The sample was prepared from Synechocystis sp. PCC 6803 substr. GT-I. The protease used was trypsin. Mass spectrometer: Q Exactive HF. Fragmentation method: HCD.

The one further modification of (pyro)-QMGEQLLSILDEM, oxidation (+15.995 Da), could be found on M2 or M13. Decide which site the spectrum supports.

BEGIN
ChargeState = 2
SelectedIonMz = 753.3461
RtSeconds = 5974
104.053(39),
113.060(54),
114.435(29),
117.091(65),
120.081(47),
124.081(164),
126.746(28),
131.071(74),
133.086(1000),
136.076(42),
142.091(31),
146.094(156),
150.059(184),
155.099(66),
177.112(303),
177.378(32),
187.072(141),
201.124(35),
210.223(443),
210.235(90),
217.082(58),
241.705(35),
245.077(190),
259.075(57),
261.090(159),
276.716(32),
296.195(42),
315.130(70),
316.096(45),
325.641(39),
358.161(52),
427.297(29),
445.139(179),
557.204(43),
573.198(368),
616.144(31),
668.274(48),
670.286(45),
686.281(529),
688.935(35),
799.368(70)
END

Assigned site M2: (pyro)-QM(ox)GEQLLSILDEM. Agreement with y1 at 150.059, b5 at 573.198 and b6 at 686.281 is found for M2 but not for M13.

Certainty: firm
Marked peaks: Imm-M (104.05) | y1 (150.06) | b2 (259.08) | y2-H2O (261.09) | int(GEQ) (315.13) | b3 (316.10) | int(LDE) (358.16) | b4 (445.14) | b5 (573.20) | b6-H2O (668.27) | b6 (686.28) | b7 (799.37)